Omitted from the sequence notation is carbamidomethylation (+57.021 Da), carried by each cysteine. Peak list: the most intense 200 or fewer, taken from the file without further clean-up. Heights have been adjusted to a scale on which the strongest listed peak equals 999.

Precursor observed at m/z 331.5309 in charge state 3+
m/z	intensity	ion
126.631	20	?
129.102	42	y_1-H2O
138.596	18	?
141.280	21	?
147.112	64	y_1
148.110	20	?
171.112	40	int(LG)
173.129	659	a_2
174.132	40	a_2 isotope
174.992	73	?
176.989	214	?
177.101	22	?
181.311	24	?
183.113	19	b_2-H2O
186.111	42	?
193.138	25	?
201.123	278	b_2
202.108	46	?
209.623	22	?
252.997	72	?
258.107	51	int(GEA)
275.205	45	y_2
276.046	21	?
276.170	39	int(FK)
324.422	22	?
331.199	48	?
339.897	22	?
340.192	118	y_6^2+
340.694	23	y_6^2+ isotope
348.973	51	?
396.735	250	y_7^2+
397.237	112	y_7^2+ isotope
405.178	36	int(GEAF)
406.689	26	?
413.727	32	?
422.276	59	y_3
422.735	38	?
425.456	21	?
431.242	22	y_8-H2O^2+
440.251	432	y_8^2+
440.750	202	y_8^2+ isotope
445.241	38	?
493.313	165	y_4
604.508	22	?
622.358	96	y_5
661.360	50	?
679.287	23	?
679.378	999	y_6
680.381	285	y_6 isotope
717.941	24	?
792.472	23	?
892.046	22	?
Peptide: LSLGEAFKK
Conf.: 0.99
Could also be: nothing close
Modifications: none | Theoretical neutral mass: 991.5702 Da | Precursor mass error: +0.6 ppm | Bonds covered: 8 of 8 | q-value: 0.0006 | From protein: Cytochrome b-c1 complex subunit 1, mitochondrial (COR1, P07256) | Organism: Saccharomyces cerevisiae | Observed mass: 991.571 Da | Residues whose order the peaks leave open: none

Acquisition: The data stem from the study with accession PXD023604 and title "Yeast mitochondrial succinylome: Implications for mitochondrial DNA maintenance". The biological source of the sample is Saccharomyces cerevisiae. Mitoplast proteins acetone-precipitated, reduced, alkylated, trypsin-digested, oxidised with H2O2, C18 SPE; 5% kept for protein background, 95% enriched with anti-succinyllysine antibody resin; LC-MS/MS on LTQ Orbitrap Elite. Sample details: material: mitochondria (mitoplasts); genotype: wild type; extract: anti-succinyllysine enrichment. Enzyme used for proteolysis: trypsin. Acquisition: HCD on LTQ Orbitrap Elite.